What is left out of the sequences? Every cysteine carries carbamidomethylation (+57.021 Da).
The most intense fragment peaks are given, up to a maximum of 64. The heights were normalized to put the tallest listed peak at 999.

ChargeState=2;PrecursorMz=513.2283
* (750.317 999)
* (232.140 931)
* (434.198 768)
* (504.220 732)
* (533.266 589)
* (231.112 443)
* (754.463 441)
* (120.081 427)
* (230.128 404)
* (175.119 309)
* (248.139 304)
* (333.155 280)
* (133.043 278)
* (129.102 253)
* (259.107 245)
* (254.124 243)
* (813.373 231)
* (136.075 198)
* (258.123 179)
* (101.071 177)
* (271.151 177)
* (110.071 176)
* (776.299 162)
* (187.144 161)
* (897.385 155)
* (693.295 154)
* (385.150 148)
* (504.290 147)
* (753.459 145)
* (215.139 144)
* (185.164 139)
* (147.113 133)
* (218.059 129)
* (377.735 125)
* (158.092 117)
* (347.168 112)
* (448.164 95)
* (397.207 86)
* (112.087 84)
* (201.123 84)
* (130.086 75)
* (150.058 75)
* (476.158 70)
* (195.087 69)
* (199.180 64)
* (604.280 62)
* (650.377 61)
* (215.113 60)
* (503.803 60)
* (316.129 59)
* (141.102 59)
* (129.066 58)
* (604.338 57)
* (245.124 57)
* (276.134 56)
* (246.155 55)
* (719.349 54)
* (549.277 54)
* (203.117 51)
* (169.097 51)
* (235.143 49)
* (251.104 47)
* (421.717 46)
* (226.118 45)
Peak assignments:
175.119 → y(1) +R
232.140 → y(2) +G
347.168 → y(3) +D
434.198 → y(4) +S
533.266 → y(5) +V
693.295 → y(6) +C
750.317 → y(7) +G
897.385 → y(8) +F
276.134 → b(2) +QF
333.155 → b(3) +G
158.092 → y(1)-NH3
215.113 → y(2)-NH3
258.123 → b(2)-H2O
259.107 → b(2)-NH3
316.129 → b(3)-NH3
476.158 → b(4)-NH3
776.299 → b(7)-H2O
101.071 → a(1)
248.139 → a(2)
504.220 → precursor-H2O++
218.059 → GC internal
112.087 → immonium R-NH3
120.081 → immonium F
133.043 → immonium C(cam)
Proposed peptides:
1. QFGCVSDGR (0.99)
Elemental formula: C41H64N14O15S; Bond coverage: 8 of 8; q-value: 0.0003; Source protein: MAM and LDL-receptor class A domain-containing protein 2-like (LOC116297172, A0A6P8I808); Observed mass: 1024.442 Da

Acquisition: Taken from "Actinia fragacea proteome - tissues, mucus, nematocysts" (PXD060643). Species sampled: Actinia fragacea. Conditions of this sample: material: nematocysts; extract: SDT buffer protein extract, trypsin digest. Protein digestion was performed with trypsin. The experiment used Q Exactive HF as its mass spectrometer.